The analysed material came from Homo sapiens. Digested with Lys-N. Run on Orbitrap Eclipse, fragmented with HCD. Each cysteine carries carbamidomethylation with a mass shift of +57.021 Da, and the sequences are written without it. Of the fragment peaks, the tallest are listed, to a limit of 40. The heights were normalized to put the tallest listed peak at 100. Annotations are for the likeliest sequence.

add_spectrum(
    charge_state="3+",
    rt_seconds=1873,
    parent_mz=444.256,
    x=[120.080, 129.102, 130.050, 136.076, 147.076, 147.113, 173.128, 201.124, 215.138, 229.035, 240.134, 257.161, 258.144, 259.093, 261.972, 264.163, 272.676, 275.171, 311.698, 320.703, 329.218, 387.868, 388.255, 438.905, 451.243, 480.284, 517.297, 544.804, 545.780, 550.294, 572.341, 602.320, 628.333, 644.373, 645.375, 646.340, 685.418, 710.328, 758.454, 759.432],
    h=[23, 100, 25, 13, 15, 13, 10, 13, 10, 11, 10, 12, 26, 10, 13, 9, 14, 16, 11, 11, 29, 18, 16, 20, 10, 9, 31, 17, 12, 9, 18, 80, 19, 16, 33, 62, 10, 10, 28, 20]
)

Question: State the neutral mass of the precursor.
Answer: 1329.746 Da, calculated as (m/z − 1.00728) × 3.

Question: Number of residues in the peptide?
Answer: The peptide is 11 residues long.

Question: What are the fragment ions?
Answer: 147.113 (y1), 275.171 (y2), 388.255 (y3), 517.297 (y4), 646.340 (y5), 129.102 (b2++), 572.341 (b5), 685.418 (b6), 257.161 (y2-H2O), 258.144 (y2-NH3), 628.333 (y5-H2O)

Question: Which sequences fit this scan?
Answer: KKDLSLEEIQK (confidence 0.99)

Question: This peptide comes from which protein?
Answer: Stathmin (STMN1, P16949), residues 42 to 52; it is shared, with other genes numbering 1.

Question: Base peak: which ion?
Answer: The identity of the m/z 129.102 peak is b2++: the first 2 residues (KK), charge 2+.